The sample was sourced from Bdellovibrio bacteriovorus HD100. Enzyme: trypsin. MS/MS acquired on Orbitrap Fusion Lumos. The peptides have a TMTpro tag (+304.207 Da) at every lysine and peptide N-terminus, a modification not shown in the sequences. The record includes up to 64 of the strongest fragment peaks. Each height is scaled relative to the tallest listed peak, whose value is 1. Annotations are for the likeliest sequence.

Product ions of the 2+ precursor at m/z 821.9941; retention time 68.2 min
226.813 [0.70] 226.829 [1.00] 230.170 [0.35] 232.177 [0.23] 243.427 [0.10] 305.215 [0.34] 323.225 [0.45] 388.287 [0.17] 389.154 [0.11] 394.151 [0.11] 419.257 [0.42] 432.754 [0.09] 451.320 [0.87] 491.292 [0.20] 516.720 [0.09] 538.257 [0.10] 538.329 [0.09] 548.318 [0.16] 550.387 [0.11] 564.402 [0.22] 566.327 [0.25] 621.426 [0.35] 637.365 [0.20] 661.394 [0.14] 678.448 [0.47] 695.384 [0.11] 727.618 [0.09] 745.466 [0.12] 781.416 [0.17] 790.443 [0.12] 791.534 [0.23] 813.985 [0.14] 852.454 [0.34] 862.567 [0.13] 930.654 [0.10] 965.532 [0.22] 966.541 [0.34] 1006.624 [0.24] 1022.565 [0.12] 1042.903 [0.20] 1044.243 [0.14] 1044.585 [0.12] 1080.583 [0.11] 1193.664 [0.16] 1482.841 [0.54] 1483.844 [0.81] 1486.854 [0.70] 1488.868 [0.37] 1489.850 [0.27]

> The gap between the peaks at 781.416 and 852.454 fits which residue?
The difference is 71.038, which corresponds to alanine (A), residue mass 71.037.

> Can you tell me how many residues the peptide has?
Residue count: 11.

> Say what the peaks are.
y1 +K (451.320); y2 +L (564.402); y3 +G (621.426); y4 +G (678.448); y5 +I (791.534); y6 +A (862.567); y8 +GS (1006.624); b1 +N (419.257); b2 +F (566.327); b3 +A (637.365); b5 +GS (781.416); b6 +A (852.454); b7 +I (965.532); b8 +G (1022.565); b2-H2O (548.318); a2 (538.329); whole tag (305.215)

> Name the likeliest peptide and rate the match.
NFAGSAIGGLK (confident)

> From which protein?
NADP-dependent alcohol dehydrogenase (adhA, Q6MPF5), residues 289 to 299.

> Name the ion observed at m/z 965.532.
At m/z 965.532: b7, corresponding to the first 7 residues (NFAGSAI), charge 1+.

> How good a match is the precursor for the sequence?
Calculation gives m/z 821.9922, hence an error of +2.3 ppm.

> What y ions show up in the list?
y1, y2, y3, y4, y5, y6 and y8.